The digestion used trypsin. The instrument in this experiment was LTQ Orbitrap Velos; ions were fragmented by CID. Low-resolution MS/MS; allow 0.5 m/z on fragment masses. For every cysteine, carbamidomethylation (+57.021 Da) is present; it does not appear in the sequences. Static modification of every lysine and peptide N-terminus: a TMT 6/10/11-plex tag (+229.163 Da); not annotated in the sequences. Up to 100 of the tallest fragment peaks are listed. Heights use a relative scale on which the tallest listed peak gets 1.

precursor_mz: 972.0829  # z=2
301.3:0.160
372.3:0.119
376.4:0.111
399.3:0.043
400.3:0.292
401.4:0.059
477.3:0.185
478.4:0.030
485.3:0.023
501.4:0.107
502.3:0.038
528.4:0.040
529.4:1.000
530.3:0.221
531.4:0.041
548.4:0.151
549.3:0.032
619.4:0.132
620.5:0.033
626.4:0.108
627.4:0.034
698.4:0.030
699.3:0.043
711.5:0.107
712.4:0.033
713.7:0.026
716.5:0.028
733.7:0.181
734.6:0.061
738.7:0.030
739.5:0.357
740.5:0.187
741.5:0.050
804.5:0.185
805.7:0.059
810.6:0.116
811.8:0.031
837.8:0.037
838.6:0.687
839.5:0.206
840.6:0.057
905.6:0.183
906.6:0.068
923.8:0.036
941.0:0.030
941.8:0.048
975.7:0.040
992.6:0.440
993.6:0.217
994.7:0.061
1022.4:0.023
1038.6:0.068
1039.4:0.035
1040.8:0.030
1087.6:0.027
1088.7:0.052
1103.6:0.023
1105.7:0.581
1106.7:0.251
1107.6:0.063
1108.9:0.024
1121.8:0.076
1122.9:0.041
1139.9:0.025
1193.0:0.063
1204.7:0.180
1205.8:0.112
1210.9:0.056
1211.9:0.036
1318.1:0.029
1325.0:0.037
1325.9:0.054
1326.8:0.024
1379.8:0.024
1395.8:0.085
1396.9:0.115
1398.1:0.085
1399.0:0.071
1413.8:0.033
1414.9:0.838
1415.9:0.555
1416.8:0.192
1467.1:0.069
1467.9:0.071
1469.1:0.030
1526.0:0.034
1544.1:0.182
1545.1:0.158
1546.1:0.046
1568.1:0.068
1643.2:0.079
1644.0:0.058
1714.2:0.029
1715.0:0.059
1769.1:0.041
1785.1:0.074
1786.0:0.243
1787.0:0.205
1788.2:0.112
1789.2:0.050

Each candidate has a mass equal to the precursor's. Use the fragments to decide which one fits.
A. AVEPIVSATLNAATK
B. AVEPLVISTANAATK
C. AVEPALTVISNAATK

Choice B, AVEPLVISTANAATK.

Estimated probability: 0.99
Peak annotations: 376.4: y1 +K, 477.3: y2 +T, 548.4: y3 +A, 619.4: y4 +A, 733.7: y5 +N, 804.5: y6 +A, 905.6: y7 +T, 992.6: y8 +S, 1105.7: y9 +I, 1204.7: y10 +V, 1414.9: y12 +PL, 1544.1: y13 +E, 301.3: b1 +A, 400.3: b2 +V, 529.4: b3 +E, 626.4: b4 +P, 739.5: b5 +L, 838.6: b6 +V, 1038.6: b8 +IS, 1139.9: b9 +T, 1210.9: b10 +A, 1395.8: b12 +NA, 1568.1: b14 +AT, 716.5: y5-NH3, 975.7: y8-NH3, 1087.6: y9-H2O, 1088.7: y9-NH3, 1396.9: y12-H2O, 1526.0: y13-H2O, 1121.8: b9-H2O, 372.3: a2, 501.4: a3, 711.5: a5, 810.6: a6, 401.4: b2 M+1, 478.4: y2 M+1, 530.3: b3 M+1, 549.3: y3 M+1, 620.5: y4 M+1, 627.4: b4 M+1, 734.6: y5 M+1, 740.5: b5 M+1, 839.5: b6 M+1, 906.6: y7 M+1, 993.6: y8 M+1, 1106.7: y9 M+1, 1122.9: b9-H2O M+1, 1205.8: y10 M+1, 1211.9: b10 M+1, 1398.1: y12-H2O M+1, 1415.9: y12 M+1, 1545.1: y13 M+1